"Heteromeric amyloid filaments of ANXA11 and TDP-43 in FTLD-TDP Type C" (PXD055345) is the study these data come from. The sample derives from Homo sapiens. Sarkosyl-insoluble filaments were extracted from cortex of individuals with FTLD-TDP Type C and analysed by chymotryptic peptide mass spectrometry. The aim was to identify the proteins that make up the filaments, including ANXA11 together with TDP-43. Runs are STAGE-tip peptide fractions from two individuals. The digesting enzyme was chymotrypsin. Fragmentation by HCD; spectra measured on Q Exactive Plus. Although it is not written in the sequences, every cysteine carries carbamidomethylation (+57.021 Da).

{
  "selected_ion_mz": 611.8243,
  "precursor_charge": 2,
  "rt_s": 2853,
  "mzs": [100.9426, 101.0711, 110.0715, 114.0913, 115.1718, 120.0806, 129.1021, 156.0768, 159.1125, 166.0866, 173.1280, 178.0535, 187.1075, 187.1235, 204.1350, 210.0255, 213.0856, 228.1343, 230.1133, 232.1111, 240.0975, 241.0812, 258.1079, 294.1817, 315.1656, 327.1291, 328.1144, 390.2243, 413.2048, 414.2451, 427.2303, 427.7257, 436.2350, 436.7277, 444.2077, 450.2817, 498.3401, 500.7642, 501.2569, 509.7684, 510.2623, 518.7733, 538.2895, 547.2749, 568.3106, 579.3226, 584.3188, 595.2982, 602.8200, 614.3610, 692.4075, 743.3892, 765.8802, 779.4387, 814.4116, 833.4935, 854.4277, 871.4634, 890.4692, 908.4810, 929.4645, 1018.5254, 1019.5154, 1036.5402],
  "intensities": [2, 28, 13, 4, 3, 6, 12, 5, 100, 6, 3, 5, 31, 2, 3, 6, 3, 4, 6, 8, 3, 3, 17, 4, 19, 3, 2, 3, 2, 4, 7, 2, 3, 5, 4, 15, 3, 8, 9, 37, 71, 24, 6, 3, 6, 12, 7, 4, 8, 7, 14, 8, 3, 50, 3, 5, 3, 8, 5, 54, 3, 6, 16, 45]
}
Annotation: 101.07 = Q immonium; 120.08 = F immonium; 159.11 = a2; 166.09 = y1; 187.11 = b2; 228.13 = internal VQ; 230.11 = internal QE-CO; 240.10 = internal QE-H2O; 258.11 = internal QE; 294.18 = y2; 315.17 = b3; 390.22 = y6^2; 414.25 = internal ERK; 444.21 = b4; 450.28 = y3; 509.77 = y8-H2O^2; 510.26 = y8-NH3^2; 518.77 = y8^2; 568.31 = y9^2; 579.32 = y4; 602.82 = precursor-H2O^2; 692.41 = y5; 779.44 = y6; 890.47 = y7-H2O; 908.48 = y7; 929.46 = b8; 1018.53 = y8-H2O; 1019.52 = y8-NH3; 1036.54 = y8
Interpretation: SVQESLERKF
Confidence: high
Close rivals: none found
Molecular formula: C53H87N15O18; Calculated monoisotopic mass: 1221.6354 Da; Precursor error: -1.1 ppm; Matched intensity: 78%; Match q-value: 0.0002; Order not fixed by the main ion series: none